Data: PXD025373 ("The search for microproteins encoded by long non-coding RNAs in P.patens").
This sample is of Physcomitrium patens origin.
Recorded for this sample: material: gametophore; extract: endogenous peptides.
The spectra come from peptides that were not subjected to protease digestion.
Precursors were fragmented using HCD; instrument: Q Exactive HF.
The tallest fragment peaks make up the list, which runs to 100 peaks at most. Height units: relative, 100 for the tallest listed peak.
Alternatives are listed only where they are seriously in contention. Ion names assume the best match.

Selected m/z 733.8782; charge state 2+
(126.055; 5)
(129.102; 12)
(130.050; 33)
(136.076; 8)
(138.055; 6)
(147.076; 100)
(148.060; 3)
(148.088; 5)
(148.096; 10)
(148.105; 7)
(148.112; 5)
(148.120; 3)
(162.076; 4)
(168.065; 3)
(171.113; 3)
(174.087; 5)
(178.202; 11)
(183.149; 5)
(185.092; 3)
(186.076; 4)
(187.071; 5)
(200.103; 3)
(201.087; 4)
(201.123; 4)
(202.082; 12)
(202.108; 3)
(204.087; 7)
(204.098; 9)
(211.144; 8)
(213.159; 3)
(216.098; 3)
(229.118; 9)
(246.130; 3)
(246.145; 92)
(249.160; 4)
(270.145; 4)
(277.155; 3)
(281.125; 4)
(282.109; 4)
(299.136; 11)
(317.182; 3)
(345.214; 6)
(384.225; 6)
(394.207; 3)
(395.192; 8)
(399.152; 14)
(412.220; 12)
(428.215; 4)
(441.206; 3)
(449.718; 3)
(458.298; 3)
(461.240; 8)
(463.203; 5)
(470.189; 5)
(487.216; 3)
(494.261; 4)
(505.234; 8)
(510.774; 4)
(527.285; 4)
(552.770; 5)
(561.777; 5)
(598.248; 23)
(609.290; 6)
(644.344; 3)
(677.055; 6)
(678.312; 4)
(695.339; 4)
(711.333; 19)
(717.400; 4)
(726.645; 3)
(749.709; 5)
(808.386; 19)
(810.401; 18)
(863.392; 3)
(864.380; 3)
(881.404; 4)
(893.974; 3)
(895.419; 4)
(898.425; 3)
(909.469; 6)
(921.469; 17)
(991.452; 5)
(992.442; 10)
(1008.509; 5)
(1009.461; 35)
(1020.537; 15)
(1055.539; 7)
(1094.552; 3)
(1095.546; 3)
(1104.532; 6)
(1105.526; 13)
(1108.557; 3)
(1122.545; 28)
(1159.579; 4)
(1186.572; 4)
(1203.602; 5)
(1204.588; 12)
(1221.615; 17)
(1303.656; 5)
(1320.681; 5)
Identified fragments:
| m/z | ion |
|---|---|
| 147.08 | y1 +Q |
| 246.15 | y2 +V |
| 345.21 | y3 +V |
| 458.30 | y4 +I |
| 1055.54 | y10 |
| 202.08 | b2 +NS |
| 299.14 | b3 +P |
| 412.22 | b4 +L |
| 695.34 | b7 +PDA |
| 881.40 | b9 +DA |
| 1009.46 | b10 +Q |
| 1122.55 | b11 +I |
| 1221.62 | b12 +V |
| 1320.68 | b13 +V |
| 130.05 | y1-NH3 |
| 229.12 | y2-NH3 |
| 281.13 | b3-H2O |
| 282.11 | b3-NH3 |
| 394.21 | b4-H2O |
| 395.19 | b4-NH3 |
| 678.31 | b7-NH3 |
| 863.39 | b9-H2O |
| 864.38 | b9-NH3 |
| 991.45 | b10-H2O |
| 992.44 | b10-NH3 |
| 1104.53 | b11-H2O |
| 1105.53 | b11-NH3 |
| 1203.60 | b12-H2O |
| 1204.59 | b12-NH3 |
| 1303.66 | b13-NH3 |
| 174.09 | a2 |
| 384.23 | a4 |
| 1094.55 | a11 |
| 183.15 | internal PL-CO |
| 185.09 | internal SP |
| 187.07 | internal DA |
| 200.10 | internal AQ |
| 211.14 | internal PL |
| 213.16 | internal IV |
| 399.15 | internal PDAD |
| 428.22 | internal DAQI |
| 470.19 | internal PDADA |
| 494.26 | internal PLPDA |
| 598.25 | internal PDADAQ |
| 609.29 | internal PLPDAD |
| 1095.55 | a11 M+1 |
Proposed peptides:
- NSPLPDADAQIVVQ (prob. 99%)
PTMs: none
Calculated mass: 1465.7413 Da
Error: +0.4 ppm
Cleavages seen: 9 of 13
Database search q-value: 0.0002
Source protein: Uncharacterized protein (LOC112291799, A0A2K1JIX3)
Organism: Physcomitrium patens
Residues the ladder does not order: N1-S2, P5-A7, D8-A9